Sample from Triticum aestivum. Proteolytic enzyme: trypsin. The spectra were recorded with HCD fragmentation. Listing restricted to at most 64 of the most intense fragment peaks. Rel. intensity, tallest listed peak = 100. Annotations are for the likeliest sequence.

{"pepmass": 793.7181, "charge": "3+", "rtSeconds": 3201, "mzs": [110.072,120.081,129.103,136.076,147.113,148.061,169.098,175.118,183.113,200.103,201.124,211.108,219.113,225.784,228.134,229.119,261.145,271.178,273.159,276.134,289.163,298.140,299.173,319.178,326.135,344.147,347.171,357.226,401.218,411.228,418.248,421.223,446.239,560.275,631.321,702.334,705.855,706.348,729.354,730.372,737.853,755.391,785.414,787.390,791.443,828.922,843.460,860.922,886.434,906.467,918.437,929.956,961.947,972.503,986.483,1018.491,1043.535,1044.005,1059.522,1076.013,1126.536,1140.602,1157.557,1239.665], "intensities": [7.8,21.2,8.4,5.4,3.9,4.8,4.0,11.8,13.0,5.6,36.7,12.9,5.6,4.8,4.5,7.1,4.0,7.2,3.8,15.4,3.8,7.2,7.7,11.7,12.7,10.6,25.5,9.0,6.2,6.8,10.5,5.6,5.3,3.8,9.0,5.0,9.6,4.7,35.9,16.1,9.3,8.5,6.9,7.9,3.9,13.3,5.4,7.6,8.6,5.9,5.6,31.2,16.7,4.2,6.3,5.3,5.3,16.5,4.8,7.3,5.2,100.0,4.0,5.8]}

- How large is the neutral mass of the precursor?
  The value is 2378.132 Da, the product of (m/z − 1.00728) and 3.

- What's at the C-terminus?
  It is arginine (R).

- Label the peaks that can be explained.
  F immonium 120.081 | y1 175.118 | a2 201.124 | b2-18 211.108 | int(VAG) 228.134 | b2 229.119 | b3-18 326.135 | b3 344.147 | y3-64 357.226 | y3 421.223 | y5-18 631.321 | y12^2+ 702.334 | y13-64^2+ 705.855 | y13^2+ 737.853 | y14-64^2+ 755.391 | y7-64 785.414 | y14^2+ 787.390 | y15-64^2+ 828.922 | y15^2+ 860.922 | y16-64^2+ 886.434 | y16^2+ 918.437 | y17-64^2+ 929.956 | y17^2+ 961.947 | y18^2+ 1018.491 | y19-64^2+ 1044.005 | y19^2+ 1076.013 | y10-64 1126.536

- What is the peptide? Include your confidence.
  EVDISDFVAGRPEDEALDVM[+15.9949]R
Confidence: 90%
Also possible: none

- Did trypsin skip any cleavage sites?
  No.